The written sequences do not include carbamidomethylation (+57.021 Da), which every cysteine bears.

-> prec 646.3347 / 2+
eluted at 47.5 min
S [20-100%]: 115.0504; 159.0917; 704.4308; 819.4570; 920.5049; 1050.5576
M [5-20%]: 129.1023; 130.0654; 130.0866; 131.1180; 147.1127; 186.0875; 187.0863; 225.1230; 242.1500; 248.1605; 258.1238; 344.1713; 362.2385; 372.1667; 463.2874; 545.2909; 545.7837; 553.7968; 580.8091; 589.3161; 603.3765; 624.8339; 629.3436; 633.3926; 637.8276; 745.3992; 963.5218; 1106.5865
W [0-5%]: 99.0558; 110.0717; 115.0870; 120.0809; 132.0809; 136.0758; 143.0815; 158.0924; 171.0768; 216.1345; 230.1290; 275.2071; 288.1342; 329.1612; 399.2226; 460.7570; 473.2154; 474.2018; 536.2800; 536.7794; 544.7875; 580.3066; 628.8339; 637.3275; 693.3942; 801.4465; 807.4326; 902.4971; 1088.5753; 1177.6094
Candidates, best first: {"[+43.0058]-AAWTDAGLTSKK": 0.99}
PTMs: carbamylation on the N-terminus | Monoisotopic mass: 1290.6568 Da | Precursor error: -1.5 ppm | Intensity explained: 75% | Bond coverage: 10 of 11 | Species: Homo sapiens | Measured neutral mass: 1290.655 Da
Fragment annotation:
b_1	115.0504
y_1-18	129.1023
y_1-17	130.0866
y_1	147.1127
a_2	158.0924
Imm-W	159.0917
b_2	186.0875
int(SK)	216.1345
int(AW-28)	230.1290
int(AW)	258.1238
y_2	275.2071
int(WT)	288.1342
a_3	344.1713
y_3	362.2385
b_3	372.1667
y_9(2+)	460.7570
y_4	463.2874
b_4	473.2154
int(AWTD)	474.2018
y_10-18(2+)	544.7875
y_10(2+)	553.7968
y_11-18(2+)	580.3066
y_11-18(2+) isotope	580.8091
y_11(2+)	589.3161
y_6	633.3926
precursor-18(2+)	637.3275
precursor-17(2+)	637.8276
y_7	704.4308
y_8-18	801.4465
y_8	819.4570
y_9-18	902.4971
y_9	920.5049
y_10-18	1088.5753
y_10	1106.5865
y_11	1177.6094
Likely interfering peptide: LQSGVNTLQGFK/2 at m/z 646.36, with b_2 242.1500, y_6 693.3942, y_7 807.4326, y_9 963.5218, y_10 1050.5576

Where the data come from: The sample is from Homo sapiens. Sample details: strain: U2OS; treatment: untreated; time: 0 h; extract: His10-SUMO-2 conjugate purification (denaturing). The digesting enzyme was trypsin. The peptide ions were fragmented by HCD.